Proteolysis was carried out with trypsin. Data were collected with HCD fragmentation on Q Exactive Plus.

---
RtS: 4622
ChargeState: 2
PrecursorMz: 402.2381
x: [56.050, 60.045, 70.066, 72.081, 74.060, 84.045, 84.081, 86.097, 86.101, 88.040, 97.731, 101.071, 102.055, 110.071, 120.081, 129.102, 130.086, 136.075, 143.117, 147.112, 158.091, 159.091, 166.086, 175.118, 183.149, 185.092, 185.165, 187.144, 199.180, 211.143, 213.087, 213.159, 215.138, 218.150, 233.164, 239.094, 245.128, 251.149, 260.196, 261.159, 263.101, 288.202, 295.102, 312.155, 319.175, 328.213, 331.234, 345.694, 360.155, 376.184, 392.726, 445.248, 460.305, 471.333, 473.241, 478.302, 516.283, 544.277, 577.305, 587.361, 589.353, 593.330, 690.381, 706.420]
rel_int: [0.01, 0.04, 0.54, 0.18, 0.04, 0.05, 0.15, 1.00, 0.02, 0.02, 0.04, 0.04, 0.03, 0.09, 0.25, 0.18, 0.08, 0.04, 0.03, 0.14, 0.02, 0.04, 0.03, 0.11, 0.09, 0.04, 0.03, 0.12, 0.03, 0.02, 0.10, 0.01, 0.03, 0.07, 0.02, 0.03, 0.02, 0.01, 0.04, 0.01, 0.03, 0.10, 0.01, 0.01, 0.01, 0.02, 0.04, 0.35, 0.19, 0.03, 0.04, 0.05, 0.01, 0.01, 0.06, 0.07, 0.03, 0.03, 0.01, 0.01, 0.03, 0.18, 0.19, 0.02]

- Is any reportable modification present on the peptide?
  No, none to report.

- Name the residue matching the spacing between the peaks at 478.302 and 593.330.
  Taking the difference yields 115.028, in agreement with aspartate (D), residue mass 115.027.

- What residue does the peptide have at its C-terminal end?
  Lysine, symbol K.

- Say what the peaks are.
  P immonium at 70.07, K-NH3 immonium at 84.08, L/I immonium at 86.10, D immonium at 88.04, F immonium at 120.08, y1-H2O at 129.10, y1-NH3 at 130.09, y1 at 147.11, a2 at 183.15, PD-CO internal at 185.09, b2 at 211.14, PD internal at 213.09, y2 at 218.15, FI-CO internal at 233.16, FI internal at 261.16, DF internal at 263.10, y3 at 331.23, y6^2 at 345.69, PDF internal at 360.16, DFI internal at 376.18, a4 at 445.25, b4 at 473.24, y4 at 478.30, PDFIA internal at 544.28, y5 at 593.33, y6 at 690.38

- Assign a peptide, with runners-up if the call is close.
  LPDFIAK, very strong

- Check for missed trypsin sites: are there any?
  None present.